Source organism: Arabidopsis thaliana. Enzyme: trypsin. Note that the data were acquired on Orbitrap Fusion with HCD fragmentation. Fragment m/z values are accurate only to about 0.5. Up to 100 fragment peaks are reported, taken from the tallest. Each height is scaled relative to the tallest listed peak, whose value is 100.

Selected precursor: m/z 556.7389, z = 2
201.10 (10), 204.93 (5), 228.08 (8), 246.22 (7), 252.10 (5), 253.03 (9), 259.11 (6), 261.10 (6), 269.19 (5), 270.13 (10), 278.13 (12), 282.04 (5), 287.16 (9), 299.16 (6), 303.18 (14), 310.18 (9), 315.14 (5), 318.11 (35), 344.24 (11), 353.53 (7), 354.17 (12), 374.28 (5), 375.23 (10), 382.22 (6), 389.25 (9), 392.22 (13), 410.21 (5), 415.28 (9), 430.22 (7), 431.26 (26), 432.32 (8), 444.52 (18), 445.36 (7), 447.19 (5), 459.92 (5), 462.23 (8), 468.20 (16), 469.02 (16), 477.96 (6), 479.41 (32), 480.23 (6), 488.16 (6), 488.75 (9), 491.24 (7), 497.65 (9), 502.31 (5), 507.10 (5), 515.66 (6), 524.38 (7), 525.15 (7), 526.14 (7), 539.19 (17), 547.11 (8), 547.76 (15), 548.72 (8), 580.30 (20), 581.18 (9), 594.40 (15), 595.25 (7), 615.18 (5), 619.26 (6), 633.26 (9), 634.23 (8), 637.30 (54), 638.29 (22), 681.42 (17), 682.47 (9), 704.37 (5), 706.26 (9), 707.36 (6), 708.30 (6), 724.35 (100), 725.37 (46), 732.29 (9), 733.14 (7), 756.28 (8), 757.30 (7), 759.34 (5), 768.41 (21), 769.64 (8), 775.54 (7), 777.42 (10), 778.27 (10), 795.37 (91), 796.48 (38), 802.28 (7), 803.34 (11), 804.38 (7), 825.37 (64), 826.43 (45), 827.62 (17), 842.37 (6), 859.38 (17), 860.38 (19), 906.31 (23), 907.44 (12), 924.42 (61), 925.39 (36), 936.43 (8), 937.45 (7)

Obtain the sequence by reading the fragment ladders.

The precursor is at m/z 556.7389, its charge is 2+, and its neutral mass is 1111.463 Da.

y ions, from the C-terminus, starting at water plus a proton (19.018):
y2 278.13: +259.11 = possibly C + R, or K/Q + M (order not shown)
y3 392.22: +114.09 = N
y4 479.41: +87.19 = S
y5 580.30: +100.89 = T
y6 637.30: +57.00 = G
y7 724.35: +87.05 = S
y8 795.37: +71.02 = A
y9 924.42: +129.05 = E
Beyond the last y ion, up to the whole peptide (MH+): 188.05 = possibly G + M, or S + T (order not shown)

The b ions, taken from the N-terminus, build up from a proton (1.007):
b 318.11: +317.10 = possibly M + W (order not shown)
b 389.25: +71.14 = A

Result: <188.05>EASGTSN<259.11>, incomplete where a mass is shown.

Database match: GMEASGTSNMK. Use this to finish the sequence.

188.05 Da is GM, whose residues add up to 188.062.
259.11 Da is MK, whose residues add up to 259.135.
Total: 1111.464 Da calculated, 1111.463 Da from the precursor.

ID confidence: 99%
Ion assignments: [(261.10, "y2-NH3"), (278.13, "y2"), (318.11, "b3"), (374.28, "y3-H2O"), (389.25, "b4"), (392.22, "y3"), (462.23, "y4-NH3"), (479.41, "y4"), (480.23, "y4 iso1"), (547.76, "prec-H2O 2+"), (580.30, "y5"), (581.18, "y5 iso1"), (619.26, "y6-H2O"), (637.30, "y6"), (638.29, "y6 iso1"), (724.35, "y7"), (725.37, "y7 iso1"), (795.37, "y8"), (796.48, "y8 iso1"), (924.42, "y9"), (925.39, "y9 iso1")]